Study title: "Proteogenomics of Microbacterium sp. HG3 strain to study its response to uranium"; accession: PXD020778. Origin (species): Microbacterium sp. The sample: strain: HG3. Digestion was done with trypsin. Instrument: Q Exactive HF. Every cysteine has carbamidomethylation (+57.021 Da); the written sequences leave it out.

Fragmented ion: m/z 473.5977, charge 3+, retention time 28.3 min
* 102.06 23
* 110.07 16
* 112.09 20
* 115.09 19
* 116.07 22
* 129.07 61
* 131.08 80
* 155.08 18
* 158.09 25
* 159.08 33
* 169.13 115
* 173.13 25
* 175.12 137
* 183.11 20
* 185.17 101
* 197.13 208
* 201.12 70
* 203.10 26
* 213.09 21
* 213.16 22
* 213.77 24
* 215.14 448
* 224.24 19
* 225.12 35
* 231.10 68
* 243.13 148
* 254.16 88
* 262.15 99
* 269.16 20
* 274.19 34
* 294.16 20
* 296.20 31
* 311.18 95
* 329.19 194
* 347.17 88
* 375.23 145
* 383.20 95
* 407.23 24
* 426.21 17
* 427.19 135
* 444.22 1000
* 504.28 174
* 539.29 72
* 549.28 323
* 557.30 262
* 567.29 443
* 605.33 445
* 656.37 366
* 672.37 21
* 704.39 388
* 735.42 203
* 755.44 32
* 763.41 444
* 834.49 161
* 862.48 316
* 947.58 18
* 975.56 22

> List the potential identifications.
RPEPSPVVLPGRD - near certain

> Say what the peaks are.
102.06 (E immonium), 112.09 (R-NH3 immonium), 155.08 (internal PG), 169.13 (internal PV-CO), 185.17 (internal VL-CO), 197.13 (internal PV), 213.16 (internal VL), 254.16 (b2), 296.20 (internal PVV), 311.18 (internal PGR), 347.17 (y3), 383.20 (b3), 426.21 (y4-H2O), 427.19 (y4-NH3), 444.22 (y4), 539.29 (y5-H2O), 549.28 (b5-H2O), 557.30 (y5), 567.29 (b5), 656.37 (y6), 735.42 (a7), 755.44 (y7), 763.41 (b7), 834.49 (y8-H2O), 862.48 (b8), 975.56 (b9)